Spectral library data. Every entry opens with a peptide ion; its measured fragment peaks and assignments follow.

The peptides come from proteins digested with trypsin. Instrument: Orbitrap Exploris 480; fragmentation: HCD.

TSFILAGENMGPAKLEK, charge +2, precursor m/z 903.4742
101.071,6%;
120.081,48% imm. F;
129.102,27% y1-18;
130.086,6% y1-17;
136.075,17%;
147.113,21% y1;
173.092,7%;
175.119,12%;
189.087,8% b2;
219.113,6%;
230.081,31%;
233.165,8% internal FI-28;
261.159,6% internal FI;
274.103,7%;
276.133,8%;
303.213,14%;
311.105,22%;
318.144,57% b3-18;
336.155,57% b3;
348.195,6%;
389.239,14% y3;
412.151,7%;
421.244,18% a4;
431.227,9% b4-18;
449.239,40% b4;
477.198,9%;
517.333,10% y4;
520.278,8%;
527.177,14%;
534.327,8% a5;
537.303,7%;
544.317,9% b5-18;
562.324,13% b5;
612.269,7%;
615.355,8% b6-18;
622.812,7% y12^2+;
633.367,7% b6;
640.261,9%;
679.362,19% y13^2+;
685.424,11% y6;
723.289,6%;
729.351,6%;
735.901,15% y14^2+;
736.861,9%;
737.363,14%;
742.446,25% y7;
772.380,6%;
780.387,9%;
787.297,7%;
790.436,7%;
809.436,13% y15^2+;
839.423,21%;
841.427,6%;
846.428,6%;
851.422,9%;
871.406,12%;
873.489,12% y8;
877.430,6%;
885.418,7%;
886.459,9%;
894.444,21%;
944.431,31%;
987.525,20% y9;
1019.513,85%;
1027.487,6%;
1054.550,6%;
1055.055,8%;
1057.556,10%;
1059.535,7%;
1064.507,6% b10;
1072.505,16%;
1098.524,7%;
1102.554,11%;
1103.533,8%;
1116.562,18% y10;
1118.540,6%;
1134.529,6%;
1156.556,7% y11-17;
1166.551,29%;
1170.624,6%;
1173.592,100% y11;
1185.586,11%;
1211.610,6%;
1216.590,12%;
1227.606,7% y12-17;
1244.629,97% y12;
1246.604,6%;
1279.627,8%;
1301.688,6%;
1317.677,6%;
1348.648,8%;
1357.712,72% y13;
1419.700,6%;
1420.679,7%;
1431.715,6%;
1470.802,11% y14;
1472.719,9%;
1495.707,12%;
1530.809,8% b15;
1659.834,6% b16
Match confidence: confident, 99%

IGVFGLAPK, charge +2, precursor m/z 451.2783
101.070,3%;
102.055,5%;
104.053,10%;
110.071,35%;
120.081,34% imm. F;
129.102,30% y1-18;
130.086,7% y1-17;
136.075,20%;
141.066,3%;
141.102,10%;
143.118,8% a2;
147.112,15% y1;
155.118,9%;
156.102,3%;
157.133,35%;
159.076,7%;
171.112,32% b2;
173.128,7%;
175.119,15%;
183.113,15%;
183.147,3%;
185.128,8%;
187.071,4%;
199.180,10%;
200.139,61%;
201.123,100%;
207.112,6%;
211.108,3%;
218.151,3%;
219.149,5%;
225.159,5%;
226.155,5% y2-18;
227.174,3%;
228.134,23%;
229.117,17%;
235.119,4%;
244.165,46% y2;
246.156,8%;
247.141,3%;
253.093,4%;
260.196,3%;
270.180,10% b3;
275.171,9%;
286.138,4%;
300.157,3%;
315.204,14% y3;
318.181,4% internal FGL;
322.187,10%;
341.220,5%;
375.199,8%;
387.198,3%;
388.255,6%;
426.245,5%;
434.253,3%;
442.268,3% prec-18^2+;
460.286,3%;
474.273,5% b5;
482.782,11%;
485.308,26% y5;
487.325,7%;
490.222,7%;
500.306,7%;
500.808,15%;
508.249,5%;
509.736,3%;
513.572,9%;
513.905,9%;
514.238,5%;
517.312,8%;
539.333,4%;
543.752,6%;
545.314,9%;
563.330,27%;
582.351,4%;
599.311,9%;
602.353,12%;
603.365,3%;
607.350,3%;
613.621,3%;
618.324,5%;
631.366,4%;
632.376,51% y6;
639.291,7%;
673.387,62%;
675.369,3%;
676.413,49%;
689.354,7%;
700.434,4%;
701.309,5%;
701.820,5%;
712.410,3%;
730.436,6%;
731.444,21% y7;
754.416,3%;
769.856,6%;
770.340,6%;
787.468,7%;
788.465,90% y8;
799.481,6%;
820.396,8%
Match confidence: confident, 99%

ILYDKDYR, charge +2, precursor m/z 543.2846
101.071,4%;
102.055,7%;
110.071,5%;
120.081,13%;
129.102,41%;
130.086,6%;
136.075,25% imm. Y;
147.112,11%;
157.133,9%;
158.092,3% y1-17;
169.133,20%;
172.071,3%;
173.092,3%;
173.128,21%;
175.119,24% y1;
185.128,9%;
185.164,6%;
197.128,10%;
199.180,62% a2;
201.123,21%;
215.138,4%;
216.097,3%;
218.149,3%;
226.119,3%;
227.175,25% b2;
229.118,47%;
244.130,4%;
249.160,5%;
259.140,3%;
268.166,6%;
279.098,3%;
328.186,4%;
330.133,16%;
330.179,6%;
338.182,68% y2;
339.138,11%;
348.668,3% y5^2+;
369.212,3%;
373.664,3%;
378.657,8%;
379.233,12%;
387.663,6%;
414.687,3%;
423.199,4%;
428.224,3%;
428.768,4%;
430.200,33% y6^2+;
436.723,4%;
437.193,3%;
453.209,7% y3;
473.245,3%;
475.249,4%;
483.288,3%;
486.742,33% y7^2+;
499.312,3%;
522.215,8% internal YDKD;
525.317,11%;
526.299,21%;
529.269,3%;
534.321,8%;
534.806,7%;
535.289,3%;
537.243,3%;
538.246,3%;
581.303,20% y4;
588.337,5%;
590.235,3%;
611.356,3%;
635.302,6%;
659.259,6%;
659.378,4%;
660.403,3%;
669.284,4%;
677.266,17%;
684.439,29%;
696.330,33% y5;
748.387,15% b6;
757.456,42%;
773.416,7%;
783.328,3%;
807.384,3%;
808.389,4%;
809.391,9%;
812.536,3%;
820.375,6%;
842.365,4% y6-17;
845.390,7%;
856.532,8%;
859.393,100% y6;
861.413,3%;
872.434,4%;
873.386,56%;
884.367,8%;
894.485,4%;
902.454,12%;
922.473,12%;
956.451,4%;
958.474,11%;
972.476,25% y7;
986.471,41%
Match confidence: confident, 99%

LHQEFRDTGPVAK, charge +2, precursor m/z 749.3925
104.053,4%;
110.071,21% imm. H;
129.102,35% y1-18;
130.086,13% y1-17;
136.075,25%;
147.112,32% y1;
166.061,28%;
170.092,32%;
186.087,12%;
200.139,9% y2-18;
204.134,19%;
218.095,47%;
218.149,46% y2;
223.154,20% a2;
234.123,24%;
246.090,38%;
251.149,100% b2;
266.124,4% internal HQ;
269.106,6%;
272.123,7%;
278.113,4%;
301.186,17%;
332.228,9%;
379.208,21% b3;
385.207,5%;
409.153,25%;
414.270,11% y4;
445.311,7%;
471.293,8% y5;
508.251,8% b4;
542.761,18% b9^2+;
565.333,5%;
570.278,4%;
572.339,28% y6;
584.280,7%;
591.287,22% b10^2+;
610.302,4%;
618.807,6%;
619.310,8%;
619.799,11%;
624.320,17% y11^2+;
626.824,23%;
627.820,30%;
632.312,5% b11-17^2+;
640.821,45% b11^2+;
662.845,4%;
676.338,40% b12^2+;
684.338,7% y12-17^2+;
685.347,9%;
686.365,5%;
692.849,49% y12^2+;
693.350,53% y12^2+ isotope;
695.889,8%;
698.332,15%;
701.406,4%;
731.878,10%;
732.395,18%;
732.852,8%;
733.343,7%;
740.390,20% prec-18^2+;
740.887,48%;
741.855,23%;
742.347,6%;
819.456,20%;
838.456,7%;
843.472,5% y8;
885.374,6%;
916.880,4%;
917.374,6%;
920.507,11%;
926.445,30% b7;
973.486,4%;
977.523,38%;
990.535,14% y9;
1001.517,9%;
1002.504,7%;
1027.485,6% b8;
1030.490,8%;
1073.551,7%;
1074.544,9%;
1084.515,24% b9;
1091.566,53%;
1101.538,11%;
1102.534,12%;
1114.591,6%;
1119.572,26% y10;
1198.617,8%;
1229.623,8% y11-18;
1230.616,17% y11-17;
1231.598,19%;
1236.627,5%;
1237.604,10%;
1247.635,64% y11;
1252.644,13% a11;
1254.629,48%;
1280.634,26% b11;
1323.684,5% a12;
1351.672,16% b12;
1353.651,5%;
1369.692,6%
Match confidence: confident, 99%